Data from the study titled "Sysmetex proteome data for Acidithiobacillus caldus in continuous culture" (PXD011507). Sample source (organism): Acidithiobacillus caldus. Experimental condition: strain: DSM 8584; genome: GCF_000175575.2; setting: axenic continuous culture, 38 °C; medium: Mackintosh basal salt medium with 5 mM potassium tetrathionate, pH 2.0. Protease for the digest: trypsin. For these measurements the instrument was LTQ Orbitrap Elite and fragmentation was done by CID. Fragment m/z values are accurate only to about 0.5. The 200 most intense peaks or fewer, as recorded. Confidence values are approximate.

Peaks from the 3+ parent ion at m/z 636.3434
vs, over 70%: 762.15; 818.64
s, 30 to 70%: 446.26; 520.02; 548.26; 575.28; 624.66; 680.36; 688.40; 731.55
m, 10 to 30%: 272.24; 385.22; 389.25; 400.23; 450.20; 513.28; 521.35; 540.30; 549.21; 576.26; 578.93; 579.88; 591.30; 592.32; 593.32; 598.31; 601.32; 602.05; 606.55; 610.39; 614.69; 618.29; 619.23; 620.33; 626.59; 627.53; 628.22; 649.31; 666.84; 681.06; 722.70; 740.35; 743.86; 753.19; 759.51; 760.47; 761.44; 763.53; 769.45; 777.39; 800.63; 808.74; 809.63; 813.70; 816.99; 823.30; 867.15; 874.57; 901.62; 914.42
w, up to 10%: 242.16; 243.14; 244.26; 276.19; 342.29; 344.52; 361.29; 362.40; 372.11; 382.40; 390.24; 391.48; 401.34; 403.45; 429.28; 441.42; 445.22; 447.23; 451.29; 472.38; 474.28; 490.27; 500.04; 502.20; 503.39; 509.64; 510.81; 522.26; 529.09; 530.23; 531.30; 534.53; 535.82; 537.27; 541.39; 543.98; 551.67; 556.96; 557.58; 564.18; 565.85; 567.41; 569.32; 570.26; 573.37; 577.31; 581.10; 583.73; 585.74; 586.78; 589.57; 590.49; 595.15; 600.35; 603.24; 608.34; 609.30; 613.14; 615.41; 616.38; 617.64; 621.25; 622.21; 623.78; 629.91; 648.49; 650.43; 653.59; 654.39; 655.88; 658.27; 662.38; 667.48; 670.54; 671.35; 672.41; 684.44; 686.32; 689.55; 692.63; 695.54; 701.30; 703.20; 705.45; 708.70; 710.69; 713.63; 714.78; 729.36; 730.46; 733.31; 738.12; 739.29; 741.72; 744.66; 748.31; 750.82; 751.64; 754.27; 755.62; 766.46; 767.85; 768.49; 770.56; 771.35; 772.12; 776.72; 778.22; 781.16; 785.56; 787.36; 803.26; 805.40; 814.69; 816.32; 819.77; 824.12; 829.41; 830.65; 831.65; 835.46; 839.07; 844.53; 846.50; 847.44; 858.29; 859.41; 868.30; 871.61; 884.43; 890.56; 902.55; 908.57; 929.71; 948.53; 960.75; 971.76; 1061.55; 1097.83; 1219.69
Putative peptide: DGVLYTPTLTSALEGITR
Match confidence: secure, 99%
Chemical formula: C84H139N21O29
Error: +1.9 ppm
Fragment assignments: 818.64 [y15++], 762.15 [y14++], 446.26 [y4], 575.28 [y5], 680.36 [y13++], 548.26 [b5], 688.40 [y6], 731.55 [b14++], 867.15 [b17++], 759.51 [y7], 389.25 [y3], 576.26 [y5 13C], 666.84 [b13++], 649.31 [b6], 610.39 [b12++], 385.22 [b4], 549.21 [b5 13C], 760.47 [y7 13C], 447.23 [y4 13C], 530.23 [b5-H2O], 276.19 [y2], 689.55 [y6 13C], 847.44 [b8], 846.50 [y8], 1219.69 [b12], 390.24 [y3 13C], 1061.55 [b10], 650.43 [b6 13C]